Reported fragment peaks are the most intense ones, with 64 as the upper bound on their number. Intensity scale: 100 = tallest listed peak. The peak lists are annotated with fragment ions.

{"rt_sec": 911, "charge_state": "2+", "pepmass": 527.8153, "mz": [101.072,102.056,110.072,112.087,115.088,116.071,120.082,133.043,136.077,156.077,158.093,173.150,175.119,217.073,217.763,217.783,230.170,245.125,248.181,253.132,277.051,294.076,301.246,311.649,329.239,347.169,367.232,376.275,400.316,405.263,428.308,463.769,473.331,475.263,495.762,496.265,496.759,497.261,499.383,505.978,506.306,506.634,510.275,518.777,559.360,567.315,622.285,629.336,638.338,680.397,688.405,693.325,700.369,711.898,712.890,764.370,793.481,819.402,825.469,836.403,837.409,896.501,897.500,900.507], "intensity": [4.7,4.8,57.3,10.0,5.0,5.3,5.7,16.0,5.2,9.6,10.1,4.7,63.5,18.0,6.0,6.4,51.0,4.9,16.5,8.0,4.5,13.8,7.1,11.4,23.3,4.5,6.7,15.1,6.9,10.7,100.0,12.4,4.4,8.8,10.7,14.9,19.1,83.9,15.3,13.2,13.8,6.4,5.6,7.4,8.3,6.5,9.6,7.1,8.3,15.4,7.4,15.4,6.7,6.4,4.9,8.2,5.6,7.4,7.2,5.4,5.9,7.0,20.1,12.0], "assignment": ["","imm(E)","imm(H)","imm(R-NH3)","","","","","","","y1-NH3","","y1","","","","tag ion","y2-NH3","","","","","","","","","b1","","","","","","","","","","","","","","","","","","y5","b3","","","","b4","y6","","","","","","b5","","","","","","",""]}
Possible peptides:
1) [TMT6plex]-HEALLSR, probability 0.99
Theoretical neutral mass: 1053.6134 Da | Error: +2.5 ppm | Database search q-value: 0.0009 | From protein: ATP-binding cassette sub-family B member 6 (Abcb6, O70595) | Order taken from the database: none

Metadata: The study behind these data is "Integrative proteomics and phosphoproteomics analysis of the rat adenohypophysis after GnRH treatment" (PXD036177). Organism: Rattus norvegicus. Conditions of this sample: material: adenohypophysis; multiplexed conditions: negative control and GnRH (gonadorelin) treated. Enzyme used for proteolysis: trypsin. Setup: Q Exactive HF, HCD.